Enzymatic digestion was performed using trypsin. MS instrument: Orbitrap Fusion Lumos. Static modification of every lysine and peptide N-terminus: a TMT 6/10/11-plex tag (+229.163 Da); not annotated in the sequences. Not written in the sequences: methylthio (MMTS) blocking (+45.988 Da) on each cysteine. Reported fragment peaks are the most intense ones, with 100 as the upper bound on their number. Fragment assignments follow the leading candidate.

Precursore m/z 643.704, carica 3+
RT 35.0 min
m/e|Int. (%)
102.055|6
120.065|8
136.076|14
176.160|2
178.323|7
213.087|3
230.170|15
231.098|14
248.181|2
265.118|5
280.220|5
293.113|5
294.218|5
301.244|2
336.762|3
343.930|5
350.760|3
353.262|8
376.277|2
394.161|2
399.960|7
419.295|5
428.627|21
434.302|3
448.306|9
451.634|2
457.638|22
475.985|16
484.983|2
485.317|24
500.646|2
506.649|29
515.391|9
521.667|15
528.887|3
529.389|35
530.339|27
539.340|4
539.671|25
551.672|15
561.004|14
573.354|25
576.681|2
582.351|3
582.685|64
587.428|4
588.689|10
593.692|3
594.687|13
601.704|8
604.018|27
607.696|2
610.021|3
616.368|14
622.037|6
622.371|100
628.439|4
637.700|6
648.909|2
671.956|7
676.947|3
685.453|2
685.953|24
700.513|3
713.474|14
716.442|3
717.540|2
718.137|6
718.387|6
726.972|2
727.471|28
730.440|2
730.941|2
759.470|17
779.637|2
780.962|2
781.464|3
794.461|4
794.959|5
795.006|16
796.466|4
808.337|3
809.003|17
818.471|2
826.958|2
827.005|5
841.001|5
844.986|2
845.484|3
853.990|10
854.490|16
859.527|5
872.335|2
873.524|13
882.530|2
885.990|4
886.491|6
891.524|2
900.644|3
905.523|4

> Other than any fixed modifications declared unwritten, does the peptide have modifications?
Reportable modification: yes; oxidation on M7.

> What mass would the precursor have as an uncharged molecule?
1928.090 Da, found by subtracting 1.00728 from the m/z and multiplying the difference by 3.

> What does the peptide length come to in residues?
Peptide length = 10 residues.

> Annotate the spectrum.
120.065 is y1, 872.335 is y7, 587.428 is b1, 294.218 is b1++, 700.513 is b2, 350.760 is b2++, 529.389 is b3++, 685.953 is b6++, 759.470 is b7++, 841.001 is b8++, 905.523 is b9++, 102.055 is y1-H2O, 231.098 is y2-H2O, 394.161 is y3-H2O, 808.337 is y7-CH4SO, 676.947 is b6-H2O++, 622.371 is precursor-CH4SO+++, 637.700 is precursor-H2O+++, 136.076 is imm(Y), 230.170 is whole tag

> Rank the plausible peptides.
{"KLKPESM(ox)YET": "99%"}

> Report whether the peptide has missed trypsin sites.
1; cleavage was missed after K1.

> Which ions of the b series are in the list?
b1, b2, b3, b6, b7, b8 and b9.

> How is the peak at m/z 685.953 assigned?
m/z 685.953: b6++, the first 6 residues (KLKPES), charge 2+.